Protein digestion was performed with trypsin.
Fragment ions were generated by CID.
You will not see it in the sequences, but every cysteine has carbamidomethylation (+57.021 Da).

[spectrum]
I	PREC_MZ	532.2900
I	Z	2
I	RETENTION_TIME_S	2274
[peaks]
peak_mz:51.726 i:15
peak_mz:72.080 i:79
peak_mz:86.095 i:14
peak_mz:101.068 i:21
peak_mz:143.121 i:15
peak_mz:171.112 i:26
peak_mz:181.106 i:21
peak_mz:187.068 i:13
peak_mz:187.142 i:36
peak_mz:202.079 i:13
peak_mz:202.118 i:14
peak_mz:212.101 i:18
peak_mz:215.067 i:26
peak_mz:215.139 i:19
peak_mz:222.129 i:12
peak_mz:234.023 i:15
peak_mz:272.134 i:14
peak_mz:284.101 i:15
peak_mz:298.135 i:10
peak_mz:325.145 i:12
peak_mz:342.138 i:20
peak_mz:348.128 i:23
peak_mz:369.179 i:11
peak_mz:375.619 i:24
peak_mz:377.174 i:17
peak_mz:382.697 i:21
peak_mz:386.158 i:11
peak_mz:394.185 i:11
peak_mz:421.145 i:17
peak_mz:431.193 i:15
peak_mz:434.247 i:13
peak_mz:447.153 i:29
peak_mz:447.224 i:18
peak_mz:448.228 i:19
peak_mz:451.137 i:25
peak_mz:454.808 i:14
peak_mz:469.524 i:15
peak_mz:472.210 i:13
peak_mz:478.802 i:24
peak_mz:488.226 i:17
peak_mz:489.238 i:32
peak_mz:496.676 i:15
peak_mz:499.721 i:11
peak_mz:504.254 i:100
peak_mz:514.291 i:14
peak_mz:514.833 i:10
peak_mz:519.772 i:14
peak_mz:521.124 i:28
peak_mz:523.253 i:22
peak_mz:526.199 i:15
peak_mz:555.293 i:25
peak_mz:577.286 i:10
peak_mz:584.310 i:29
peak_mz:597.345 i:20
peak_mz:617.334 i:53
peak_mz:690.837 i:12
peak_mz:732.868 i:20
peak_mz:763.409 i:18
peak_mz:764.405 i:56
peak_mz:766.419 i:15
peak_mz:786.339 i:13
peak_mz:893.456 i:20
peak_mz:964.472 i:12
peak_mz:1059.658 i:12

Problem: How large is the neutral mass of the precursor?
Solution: First m/z − 1.00728, then × 2: 1062.565 Da.

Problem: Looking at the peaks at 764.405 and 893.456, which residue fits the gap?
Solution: Gap 129.051: glutamate (E), residue mass 129.043.

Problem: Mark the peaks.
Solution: [(504.254, "y6+"), (764.405, "y8+ +FI"), (893.456, "y9+ +E"), (964.472, "y10+ +A"), (171.112, "b2+ +VA"), (447.224, "b4+ +EF"), (617.334, "b6+ +IG"), (272.134, "y3-NH3+"), (72.080, "imm(V)"), (86.095, "imm(L/I)")]

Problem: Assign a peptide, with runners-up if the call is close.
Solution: {"VAEFIGASGGR": 0.90}

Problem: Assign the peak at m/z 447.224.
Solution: The peak at m/z 447.224 comes from b4+, that is, the first 4 residues (VAEF), charge 1+.